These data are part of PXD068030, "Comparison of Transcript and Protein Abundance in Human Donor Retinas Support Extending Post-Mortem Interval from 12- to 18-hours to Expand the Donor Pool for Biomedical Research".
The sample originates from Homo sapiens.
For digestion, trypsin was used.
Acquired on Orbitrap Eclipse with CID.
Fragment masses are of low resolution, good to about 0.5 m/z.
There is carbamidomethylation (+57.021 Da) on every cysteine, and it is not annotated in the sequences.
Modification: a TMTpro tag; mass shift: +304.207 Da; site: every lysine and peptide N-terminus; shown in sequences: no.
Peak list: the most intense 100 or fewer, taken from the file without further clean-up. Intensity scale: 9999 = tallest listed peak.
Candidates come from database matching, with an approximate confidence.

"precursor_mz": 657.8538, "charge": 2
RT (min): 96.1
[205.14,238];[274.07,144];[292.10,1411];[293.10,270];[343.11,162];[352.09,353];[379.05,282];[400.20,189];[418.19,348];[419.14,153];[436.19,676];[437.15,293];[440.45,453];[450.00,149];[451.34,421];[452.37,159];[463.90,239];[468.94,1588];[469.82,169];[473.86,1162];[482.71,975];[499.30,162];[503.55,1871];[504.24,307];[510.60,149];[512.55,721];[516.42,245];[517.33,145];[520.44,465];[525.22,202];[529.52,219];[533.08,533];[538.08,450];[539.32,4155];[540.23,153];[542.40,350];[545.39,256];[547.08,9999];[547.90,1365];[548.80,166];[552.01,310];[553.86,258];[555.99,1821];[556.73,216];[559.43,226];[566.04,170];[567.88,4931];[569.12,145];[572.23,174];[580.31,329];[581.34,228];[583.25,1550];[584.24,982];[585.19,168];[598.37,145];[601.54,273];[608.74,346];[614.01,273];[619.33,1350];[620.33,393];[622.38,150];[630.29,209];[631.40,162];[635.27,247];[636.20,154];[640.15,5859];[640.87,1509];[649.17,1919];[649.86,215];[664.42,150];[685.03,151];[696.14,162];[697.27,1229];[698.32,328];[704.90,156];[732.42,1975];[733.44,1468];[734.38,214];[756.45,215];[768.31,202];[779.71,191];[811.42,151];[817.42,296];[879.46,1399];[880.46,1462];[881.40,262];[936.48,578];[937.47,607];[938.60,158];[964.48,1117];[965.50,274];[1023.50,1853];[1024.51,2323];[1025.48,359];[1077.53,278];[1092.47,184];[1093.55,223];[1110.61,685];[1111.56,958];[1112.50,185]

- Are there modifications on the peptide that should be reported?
  Modifications to report: none.

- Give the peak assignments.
  732.42: b(4), 1023.50: b(7), 583.25: y(5), 292.10: y(2), 879.46: b(5), 619.33: b(3), 1110.61: b(8), 436.19: y(4), 936.48: b(6), 620.33: b(3) isotope, 418.19: y(4)-H2O, 379.05: y(3), 205.14: y(1), 1093.55: b(8)-NH3

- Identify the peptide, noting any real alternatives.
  {"SLNIFGSSW": 0.99}

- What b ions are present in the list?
  b3, b4, b5, b6, b7 and b8.